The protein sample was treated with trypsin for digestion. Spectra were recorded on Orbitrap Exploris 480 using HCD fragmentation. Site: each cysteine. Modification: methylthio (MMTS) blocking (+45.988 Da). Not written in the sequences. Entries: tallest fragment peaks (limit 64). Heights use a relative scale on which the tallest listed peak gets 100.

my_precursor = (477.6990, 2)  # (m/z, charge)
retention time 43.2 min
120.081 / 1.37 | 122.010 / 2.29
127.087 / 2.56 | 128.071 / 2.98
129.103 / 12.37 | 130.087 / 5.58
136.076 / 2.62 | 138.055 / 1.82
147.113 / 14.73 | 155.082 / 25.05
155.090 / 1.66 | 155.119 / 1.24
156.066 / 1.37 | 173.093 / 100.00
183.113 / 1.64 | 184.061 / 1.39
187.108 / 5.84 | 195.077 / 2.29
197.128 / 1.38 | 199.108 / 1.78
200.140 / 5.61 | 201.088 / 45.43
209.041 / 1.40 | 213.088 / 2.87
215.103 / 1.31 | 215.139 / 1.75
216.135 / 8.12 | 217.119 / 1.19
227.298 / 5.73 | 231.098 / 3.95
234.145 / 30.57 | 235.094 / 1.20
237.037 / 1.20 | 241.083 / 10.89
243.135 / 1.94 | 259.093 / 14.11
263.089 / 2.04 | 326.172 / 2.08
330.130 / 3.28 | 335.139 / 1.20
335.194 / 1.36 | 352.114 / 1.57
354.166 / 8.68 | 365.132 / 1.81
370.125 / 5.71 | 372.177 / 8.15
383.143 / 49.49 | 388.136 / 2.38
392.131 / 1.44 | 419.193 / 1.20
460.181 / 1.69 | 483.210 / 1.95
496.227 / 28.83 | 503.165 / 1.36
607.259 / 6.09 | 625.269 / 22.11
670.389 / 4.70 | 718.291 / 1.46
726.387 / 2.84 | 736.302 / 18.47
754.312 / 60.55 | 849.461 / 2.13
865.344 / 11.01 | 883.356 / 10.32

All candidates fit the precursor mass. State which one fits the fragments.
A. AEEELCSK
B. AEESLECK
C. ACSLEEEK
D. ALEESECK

Answer: A

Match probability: 99%
Peak assignments: 129.103 is y1-H2O, 130.087 is y1-NH3, 147.113 is y1, 173.093 is a2, 201.088 is b2, 209.041 is internal CS-CO, 215.139 is internal EL-CO, 216.135 is y2-H2O, 217.119 is y2-NH3, 231.098 is internal EE-CO, 234.145 is y2, 235.094 is internal LC-CO, 237.037 is internal CS, 241.083 is internal EE-H2O, 243.135 is internal EL, 259.093 is internal EE, 263.089 is internal LC, 330.130 is b3, 354.166 is internal EEL-H2O, 365.132 is y3-H2O, 370.125 is internal EEE-H2O, 372.177 is internal EEL, 383.143 is y3, 388.136 is internal EEE, 392.131 is internal ELC, 496.227 is y4, 607.259 is y5-H2O, 625.269 is y5, 736.302 is y6-H2O, 754.312 is y6, 865.344 is y7-H2O, 883.356 is y7